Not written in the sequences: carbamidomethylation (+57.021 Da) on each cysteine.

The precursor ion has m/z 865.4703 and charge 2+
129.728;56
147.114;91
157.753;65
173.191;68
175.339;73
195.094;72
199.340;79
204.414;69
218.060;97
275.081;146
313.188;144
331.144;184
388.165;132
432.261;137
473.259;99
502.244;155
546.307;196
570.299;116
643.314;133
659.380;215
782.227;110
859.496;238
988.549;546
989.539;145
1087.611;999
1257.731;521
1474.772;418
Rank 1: AAIGCGIVESILNWVK
Reliability: 0.99
Modified residues: only the fixed ones; Molecular formula: C78H128N20O22S; Error: +1.6 ppm; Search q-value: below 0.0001; Protein match: DNA topoisomerase 2-alpha (Top2a, Q01320); Position in protein: 400-415; Taxon: Mus musculus
Ions assigned: y9 at 1087.611, y8 at 988.549, y11 at 1257.731, y13 at 1474.772, y7 at 859.496, y5 at 659.380, y4 at 546.307, int(IGC) at 331.144, int(GCG) at 275.081, b4 at 313.188, y3 at 432.261, b7 at 643.314, int(IGCG) at 388.165, int(GC) at 218.060, y1 at 147.114

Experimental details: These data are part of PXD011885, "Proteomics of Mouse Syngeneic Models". The origin of the sample is Mus musculus. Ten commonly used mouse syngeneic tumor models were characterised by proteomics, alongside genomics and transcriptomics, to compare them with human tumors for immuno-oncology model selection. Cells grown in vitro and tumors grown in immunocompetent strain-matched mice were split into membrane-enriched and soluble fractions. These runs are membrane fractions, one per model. Sample conditions: strain: 4T1; tumor type: breast cancer; extract: membrane-enriched fraction. Proteolysis was carried out with trypsin. Fragment spectra were generated by HCD and measured on Q Exactive.